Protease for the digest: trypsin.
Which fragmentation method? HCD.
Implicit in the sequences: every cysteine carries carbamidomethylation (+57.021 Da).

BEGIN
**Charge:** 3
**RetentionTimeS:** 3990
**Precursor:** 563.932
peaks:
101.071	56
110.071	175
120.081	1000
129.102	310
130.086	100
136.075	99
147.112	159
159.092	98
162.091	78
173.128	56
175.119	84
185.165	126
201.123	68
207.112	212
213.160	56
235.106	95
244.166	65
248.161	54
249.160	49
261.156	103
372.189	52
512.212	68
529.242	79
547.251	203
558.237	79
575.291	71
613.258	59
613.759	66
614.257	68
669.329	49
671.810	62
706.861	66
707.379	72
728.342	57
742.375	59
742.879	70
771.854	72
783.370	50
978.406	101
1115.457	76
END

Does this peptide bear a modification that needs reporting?
Modifications to report: none.

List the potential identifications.
#1 FSLVQHCNEWQNK (0.99)

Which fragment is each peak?
101.07 imm. Q, 110.07 imm. H, 120.08 imm. F, 129.10 y1-H2O+, 130.09 y1-NH3+, 147.11 y1+, 159.09 imm. W, 173.13 internal-SL-CO, 185.17 internal-LV-CO, 201.12 internal-SL, 207.11 a2+, 213.16 internal-LV, 235.11 b2+, 261.16 y2+, 372.19 y3-NH3+, 558.24 y8++, 575.29 y4+, 613.26 y9-H2O++, 613.76 y9-NH3++, 614.26 y9-NH3++ 13C, 671.81 y10++, 728.34 y11++, 771.85 y12++, 978.41 y7+, 1115.46 y8+

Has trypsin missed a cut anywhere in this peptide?
No, none.

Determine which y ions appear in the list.
y1, y2, y4, y7, y8, y10, y11 and y12.

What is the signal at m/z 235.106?
The ion b2+ gives the peak at m/z 235.106; it corresponds to the first 2 residues (FS), charge 1+.

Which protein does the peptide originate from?
Dynein axonemal heavy chain 2 (DNAH2, Q9P225), residues 1022 to 1034.